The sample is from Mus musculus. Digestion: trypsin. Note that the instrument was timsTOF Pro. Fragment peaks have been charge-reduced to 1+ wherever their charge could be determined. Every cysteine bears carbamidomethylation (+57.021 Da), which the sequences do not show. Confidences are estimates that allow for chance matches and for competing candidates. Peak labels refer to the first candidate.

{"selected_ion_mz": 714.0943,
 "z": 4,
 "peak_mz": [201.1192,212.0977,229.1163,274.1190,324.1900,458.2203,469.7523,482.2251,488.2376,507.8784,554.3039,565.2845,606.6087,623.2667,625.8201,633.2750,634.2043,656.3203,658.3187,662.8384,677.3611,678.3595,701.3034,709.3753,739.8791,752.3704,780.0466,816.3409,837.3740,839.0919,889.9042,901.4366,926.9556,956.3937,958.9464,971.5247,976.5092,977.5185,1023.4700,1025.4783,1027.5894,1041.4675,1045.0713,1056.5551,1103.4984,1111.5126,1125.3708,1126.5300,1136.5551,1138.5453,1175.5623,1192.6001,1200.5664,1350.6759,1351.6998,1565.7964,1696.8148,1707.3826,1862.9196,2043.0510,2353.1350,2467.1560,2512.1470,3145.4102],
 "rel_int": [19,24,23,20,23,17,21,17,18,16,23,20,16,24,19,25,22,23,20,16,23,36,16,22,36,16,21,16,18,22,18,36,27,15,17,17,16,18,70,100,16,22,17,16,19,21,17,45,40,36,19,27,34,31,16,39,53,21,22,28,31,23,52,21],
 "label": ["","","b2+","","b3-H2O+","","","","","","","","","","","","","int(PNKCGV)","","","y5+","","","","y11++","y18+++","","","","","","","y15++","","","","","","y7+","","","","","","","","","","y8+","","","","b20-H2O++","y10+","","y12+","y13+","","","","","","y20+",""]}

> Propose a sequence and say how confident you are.
  EVLCPNKCGVMSQTLIWCLKCEK (99%)